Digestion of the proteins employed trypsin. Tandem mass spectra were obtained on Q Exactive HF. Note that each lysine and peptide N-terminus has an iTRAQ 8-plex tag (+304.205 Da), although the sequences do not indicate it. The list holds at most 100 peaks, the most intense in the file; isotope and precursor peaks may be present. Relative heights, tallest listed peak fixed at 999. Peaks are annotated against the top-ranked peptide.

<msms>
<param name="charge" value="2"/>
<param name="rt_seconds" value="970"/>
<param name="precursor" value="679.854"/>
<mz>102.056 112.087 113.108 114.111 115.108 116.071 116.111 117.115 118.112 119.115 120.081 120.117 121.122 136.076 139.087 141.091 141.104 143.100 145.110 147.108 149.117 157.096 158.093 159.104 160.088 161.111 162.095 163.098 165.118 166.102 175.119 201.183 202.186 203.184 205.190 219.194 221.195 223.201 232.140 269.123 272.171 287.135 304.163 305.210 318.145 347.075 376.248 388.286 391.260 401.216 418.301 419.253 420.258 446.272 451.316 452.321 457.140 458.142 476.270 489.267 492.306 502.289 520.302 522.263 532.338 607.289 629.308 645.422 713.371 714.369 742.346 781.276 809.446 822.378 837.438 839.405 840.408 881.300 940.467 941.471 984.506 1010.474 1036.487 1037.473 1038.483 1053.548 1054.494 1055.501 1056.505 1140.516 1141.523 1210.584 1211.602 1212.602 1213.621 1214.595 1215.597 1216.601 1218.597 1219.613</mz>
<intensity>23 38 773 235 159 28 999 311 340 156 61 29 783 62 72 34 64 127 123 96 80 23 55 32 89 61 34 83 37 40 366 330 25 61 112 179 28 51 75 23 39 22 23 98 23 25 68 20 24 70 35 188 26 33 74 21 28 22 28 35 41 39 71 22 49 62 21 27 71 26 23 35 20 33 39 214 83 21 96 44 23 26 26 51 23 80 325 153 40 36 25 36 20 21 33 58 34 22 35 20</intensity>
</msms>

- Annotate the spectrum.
  175.12: y1
304.16: y2
522.26: y4
742.35: y6
839.41: y7
940.47: y8
419.25: b1
520.30: b2
837.44: b5
984.51: b6
158.09: y1-17
287.14: y2-17
822.38: y7-17
502.29: b2-18
391.26: a1
492.31: a2
809.45: a5
318.15: int PGY
102.06: Imm-E
112.09: Imm-R-17
136.08: Imm-Y
305.21: whole tag
113.11: reporter ion
114.11: reporter ion
115.11: reporter ion
116.11: reporter ion
117.12: reporter ion
118.11: reporter ion
119.12: reporter ion
120.12: reporter ion
121.12: reporter ion
420.26: b1 M+1
840.41: y7 M+1
941.47: y8 M+1

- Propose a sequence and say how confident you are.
  1. NTPGYFAER (confident)

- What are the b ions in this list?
  b1, b2, b5 and b6.

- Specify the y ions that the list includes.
  y1, y2, y4, y6, y7 and y8.